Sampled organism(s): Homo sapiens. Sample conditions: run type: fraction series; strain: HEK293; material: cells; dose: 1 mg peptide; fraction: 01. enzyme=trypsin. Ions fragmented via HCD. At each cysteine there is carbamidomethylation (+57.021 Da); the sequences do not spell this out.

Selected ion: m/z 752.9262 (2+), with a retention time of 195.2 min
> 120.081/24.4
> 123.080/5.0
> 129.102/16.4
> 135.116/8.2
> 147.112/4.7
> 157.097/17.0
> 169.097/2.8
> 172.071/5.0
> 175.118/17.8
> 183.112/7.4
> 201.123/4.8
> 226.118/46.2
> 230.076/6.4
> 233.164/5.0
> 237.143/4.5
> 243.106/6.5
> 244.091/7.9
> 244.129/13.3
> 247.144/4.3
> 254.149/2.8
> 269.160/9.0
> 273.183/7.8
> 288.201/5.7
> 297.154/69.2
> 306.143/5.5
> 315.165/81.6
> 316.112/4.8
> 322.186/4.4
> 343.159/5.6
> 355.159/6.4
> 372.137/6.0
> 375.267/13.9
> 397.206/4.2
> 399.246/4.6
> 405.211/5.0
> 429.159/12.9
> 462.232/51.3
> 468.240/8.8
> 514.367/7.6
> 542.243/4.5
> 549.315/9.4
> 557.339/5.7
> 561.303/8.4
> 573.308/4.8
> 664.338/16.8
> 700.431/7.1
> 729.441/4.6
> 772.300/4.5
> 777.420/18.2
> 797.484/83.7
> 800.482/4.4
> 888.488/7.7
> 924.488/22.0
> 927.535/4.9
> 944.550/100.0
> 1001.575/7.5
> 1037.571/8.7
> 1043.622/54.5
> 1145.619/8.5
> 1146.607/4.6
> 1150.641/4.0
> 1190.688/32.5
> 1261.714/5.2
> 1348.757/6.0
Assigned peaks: 120.08 (F immonium), 129.10 (a1), 157.10 (b1), 175.12 (y1), 226.12 (b2-18), 244.13 (b2), 247.14 (internal FV), 288.20 (y2), 297.15 (b3-18), 306.14 (internal SAF), 315.17 (b3), 397.21 (internal PGEL), 399.25 (y7^2), 405.21 (internal SAFV), 462.23 (b4), 514.37 (y4), 561.30 (b5), 700.43 (y6), 797.48 (y7), 944.55 (y8), 1043.62 (y9), 1190.69 (y10), 1261.71 (y11), 1348.76 (y12)
Proposed sequence: [+43.0058]-LSAFVFPGELLLR
Chance of being right: 99%
Next best: none found
Modified residues: carbamylation on the N-terminus; Elemental formula: C72H113N17O18; Monoisotopic mass: 1503.8450 Da; Precursor error: -4.7 ppm; Bonds covered: 10 of 12; From protein: Neutral amino acid transporter B(0) (SLC1A5, Q15758); Position in protein: 86-98; Order not fixed by the main ion series: G8-E9